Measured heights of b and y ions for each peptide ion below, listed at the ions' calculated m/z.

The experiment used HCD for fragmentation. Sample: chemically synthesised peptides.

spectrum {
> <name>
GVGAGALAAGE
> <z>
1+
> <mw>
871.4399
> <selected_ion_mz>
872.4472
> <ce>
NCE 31
#mz, relative abundance, Ion
148.060, 0.13, y1
157.097, 0.06, b2
205.082, 0.25, y2
214.119, 0.20, b3
276.119, 0.48, y3
285.156, 0.32, b4
342.177, 0.25, b5
347.156, 0.36, y4
460.240, 0.55, y5
526.298, 0.86, b7
531.277, 0.06, y6
588.299, 0.11, y7
597.336, 1.00, b8
659.336, 0.07, y8
668.373, 0.42, b9
716.357, 0.17, y9
725.394, 0.10, b10
}

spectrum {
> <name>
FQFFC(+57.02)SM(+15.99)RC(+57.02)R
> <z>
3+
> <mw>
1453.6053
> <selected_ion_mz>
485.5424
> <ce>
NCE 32
#mz, relative abundance, Ion
175.119, 0.04, y1
276.134, 0.27, b2
335.150, 0.04, y2
363.163, 0.02, y5 2+
423.203, 0.02, b3
443.178, 0.10, y6 2+
516.712, 0.23, y7 2+
590.246, 1.00, y8 2+
654.276, 0.25, y9 2+
}

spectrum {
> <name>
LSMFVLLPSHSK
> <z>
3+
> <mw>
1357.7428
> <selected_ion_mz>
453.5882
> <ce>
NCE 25
#mz, relative abundance, Ion
147.113, 0.02, y1
201.123, 0.23, b2
234.145, 0.03, y2
278.148, 0.24, y5 2+
332.164, 0.02, b3
334.690, 0.03, y6 2+
371.204, 0.04, y3
391.232, 0.01, y7 2+
440.766, 0.03, y8 2+
458.236, 0.05, y4
479.232, 0.04, b4
514.300, 0.06, y9 2+
555.289, 1.00, y5
578.301, 0.18, b5
579.821, 0.07, y10 2+
623.337, 0.11, y11 2+
668.373, 0.21, y6
691.385, 0.10, b6
781.457, 0.18, y7
880.525, 0.10, y8
1027.594, 0.03, y9
}

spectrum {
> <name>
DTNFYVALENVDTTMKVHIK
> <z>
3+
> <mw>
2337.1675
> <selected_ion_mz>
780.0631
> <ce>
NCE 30
#mz, relative abundance, Ion
147.113, 0.24, y1
217.082, 0.20, b2
260.197, 0.18, y2
331.125, 0.50, b3
397.256, 0.26, y3
478.193, 0.38, b4
496.324, 0.10, y4
641.257, 0.08, b5
643.350, 0.19, y11 2+
707.872, 0.27, y12 2+
755.460, 0.08, y6
764.414, 0.48, y13 2+
799.932, 1.00, y14 2+
849.466, 0.71, y15 2+
856.507, 0.10, y7
930.998, 0.62, y16 2+
957.555, 0.18, y8
1004.532, 0.20, y17 2+
1072.582, 0.54, y9
1171.650, 0.18, y10
1285.693, 0.20, y11
1414.736, 0.18, y12
}

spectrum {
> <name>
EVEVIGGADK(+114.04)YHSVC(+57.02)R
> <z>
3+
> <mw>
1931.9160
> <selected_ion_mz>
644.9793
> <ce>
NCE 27
#mz, relative abundance, Ion
175.119, 0.02, y1
229.118, 0.14, b2
335.150, 0.02, y2
358.161, 0.17, b3
434.218, 0.02, y3
457.229, 0.08, b4
521.250, 0.07, y4
532.259, 0.05, y7 2+
570.313, 0.02, b5
589.772, 0.04, y8 2+
625.291, 0.06, y9 2+
653.802, 0.18, y10 2+
658.309, 0.08, y5
682.312, 1.00, y11 2+
738.854, 0.68, y12 2+
788.388, 0.19, y13 2+
821.372, 0.05, y6
852.910, 0.24, y14 2+
1063.510, 0.02, y7
1178.537, 0.01, y8
1363.617, 0.02, y11
}

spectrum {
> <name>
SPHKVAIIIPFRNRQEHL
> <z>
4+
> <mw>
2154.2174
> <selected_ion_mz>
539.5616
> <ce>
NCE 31
#mz, relative abundance, Ion
132.102, 0.13, y1
185.092, 0.06, b2
269.161, 0.03, y2
310.679, 0.02, b6 2+
322.151, 0.02, b3
367.221, 0.10, b7 2+
399.548, 0.07, y9 3+
423.763, 0.12, b8 2+
437.242, 0.06, y10 3+
480.305, 0.03, b9 2+
512.632, 0.03, y12 3+
536.311, 0.03, y13 3+
569.334, 0.02, y14 3+
598.818, 1.00, y9 2+
612.032, 0.05, y15 3+
620.352, 0.07, b6
629.695, 0.02, b16 3+
655.360, 0.36, y10 2+
657.718, 0.12, y16 3+
675.382, 0.04, b17 3+
711.902, 0.45, y11 2+
733.436, 0.07, b7
768.444, 0.09, y12 2+
803.962, 0.10, y13 2+
846.520, 0.06, b8
853.497, 0.06, y14 2+
}

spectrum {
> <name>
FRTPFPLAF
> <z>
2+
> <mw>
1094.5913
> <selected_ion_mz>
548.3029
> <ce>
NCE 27
#mz, relative abundance, Ion
166.086, 0.70, y1
237.123, 0.66, y2
304.177, 0.02, b2
325.176, 0.06, b5 2+
373.703, 0.78, b6 2+
405.224, 0.03, b3
430.245, 0.38, b7 2+
447.260, 0.23, y4
465.763, 0.46, b8 2+
502.277, 0.02, b4
649.346, 1.00, b5
746.398, 0.01, b6
859.482, 0.94, b7
930.520, 0.50, b8
}

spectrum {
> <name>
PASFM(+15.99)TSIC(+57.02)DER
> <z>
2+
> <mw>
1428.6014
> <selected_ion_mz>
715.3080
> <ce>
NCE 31
#mz, relative abundance, Ion
169.097, 0.67, b2
175.119, 0.21, y1
256.129, 0.55, b3
304.162, 0.92, y2
403.198, 0.13, b4
419.188, 0.10, y3
514.213, 0.06, y8 2+
550.233, 0.12, b5
579.219, 0.33, y4
587.747, 0.06, y9 2+
631.263, 0.03, y10 2+
692.303, 0.28, y5
738.313, 0.03, b7
779.335, 0.64, y6
851.397, 0.04, b8
880.383, 1.00, y7
1027.418, 0.47, y8
1126.454, 0.14, b10
1174.487, 0.24, y9
1261.519, 0.51, y10
1332.556, 0.21, y11
}

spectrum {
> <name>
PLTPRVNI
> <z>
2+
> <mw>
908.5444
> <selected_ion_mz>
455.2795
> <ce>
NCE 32
#mz, relative abundance, Ion
132.102, 0.04, y1
211.144, 0.36, b2
312.192, 0.08, b3
389.732, 0.04, b7 2+
501.314, 0.02, y4
598.367, 0.61, y5
699.415, 1.00, y6
778.457, 0.03, b7
812.499, 0.56, y7
}

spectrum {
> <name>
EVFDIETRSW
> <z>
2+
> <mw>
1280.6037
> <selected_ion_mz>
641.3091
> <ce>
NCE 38
#mz, relative abundance, Ion
205.097, 0.07, y1
229.118, 0.39, b2
292.129, 0.12, y2
376.187, 0.05, b3
448.230, 0.13, y3
491.214, 0.05, b4
549.278, 0.89, y4
678.321, 1.00, y5
791.405, 0.87, y6
906.432, 0.71, y7
990.489, 0.01, b8
1053.500, 0.65, y8
1152.568, 0.01, y9
}

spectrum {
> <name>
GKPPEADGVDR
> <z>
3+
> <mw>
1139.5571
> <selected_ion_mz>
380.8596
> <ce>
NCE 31
#mz, relative abundance, Ion
175.119, 0.81, y1
186.124, 0.35, b2
195.111, 0.30, y3 2+
283.176, 0.16, b3
290.146, 0.69, y2
380.229, 0.04, b4
389.214, 0.16, y3
429.701, 0.18, y8 2+
446.236, 1.00, y4
478.228, 0.17, y9 2+
509.272, 0.16, b5
561.263, 0.43, y5
632.300, 0.39, y6
761.342, 0.07, y7
858.395, 0.13, y8
}

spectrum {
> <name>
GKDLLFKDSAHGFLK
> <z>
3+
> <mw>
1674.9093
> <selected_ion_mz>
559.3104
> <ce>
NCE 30
#mz, relative abundance, Ion
147.113, 0.76, y1
186.124, 0.64, b2
204.136, 0.20, y3 2+
260.197, 0.28, y2
301.151, 0.32, b3
380.211, 0.12, y7 2+
414.235, 0.16, b4
459.258, 0.12, b8 2+
464.287, 0.20, y4
501.772, 0.12, y9 2+
527.319, 0.16, b5
575.306, 0.40, y10 2+
601.346, 0.16, y5
606.822, 0.08, b11 2+
631.848, 0.52, y11 2+
635.333, 0.08, b12 2+
674.387, 0.16, b6
688.390, 0.36, y12 2+
708.867, 0.20, b13 2+
745.904, 1.00, y13 2+
759.415, 0.24, y7
765.409, 0.16, b14 2+
874.442, 0.44, y8
1002.537, 0.20, y9
1149.605, 0.08, y10
}

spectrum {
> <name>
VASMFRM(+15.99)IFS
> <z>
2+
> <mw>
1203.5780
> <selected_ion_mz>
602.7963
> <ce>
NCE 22
#mz, relative abundance, Ion
106.050, 0.11, y1
171.113, 0.75, b2
253.118, 0.96, y2
258.145, 0.22, b3
366.202, 0.03, y3
389.185, 0.06, b4
420.199, 0.31, b7 2+
474.228, 0.05, y7 2+
476.741, 1.00, b8 2+
517.744, 0.30, y8 2+
550.275, 0.98, b9 2+
553.262, 0.09, y9 2+
669.339, 0.14, y5
692.355, 0.04, b6
816.407, 0.32, y6
839.390, 0.14, b7
947.448, 0.14, y7
952.474, 0.99, b8
1034.480, 0.72, y8
1099.543, 0.06, b9
1105.517, 0.14, y9
}

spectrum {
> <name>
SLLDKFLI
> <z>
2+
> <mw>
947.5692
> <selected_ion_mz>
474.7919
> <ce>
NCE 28
#mz, relative abundance, Ion
132.102, 0.30, y1
201.123, 0.72, b2
520.349, 0.10, y4
635.376, 0.33, y5
704.398, 0.31, b6
748.460, 1.00, y6
817.482, 0.22, b7
}